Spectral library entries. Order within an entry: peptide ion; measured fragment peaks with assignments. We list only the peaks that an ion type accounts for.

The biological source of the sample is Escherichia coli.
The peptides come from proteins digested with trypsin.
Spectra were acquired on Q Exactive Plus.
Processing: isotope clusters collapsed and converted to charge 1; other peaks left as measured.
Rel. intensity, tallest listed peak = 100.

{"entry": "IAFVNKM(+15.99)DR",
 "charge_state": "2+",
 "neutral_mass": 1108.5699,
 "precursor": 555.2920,
 "peaks": [[120.081,19,"immonium F"],[157.134,14,"a2"],[175.119,9,"y1"],[185.129,16,"b2"],[332.196,12,"b3"],[340.160,2,"y5^2"],[389.697,9,"y6^2"],[437.181,3,"y3"],[546.776,2,"p-17^2"],[615.320,4,"y5-64"],[679.317,24,"y5"],[714.384,2,"y6-64"],[778.389,15,"y6"],[861.459,5,"y7-64"],[925.455,45,"y7"],[932.494,2,"y8-64"],[996.492,30,"y8"],[1109.571,100,"p"]]}
Chance of being right: 0.99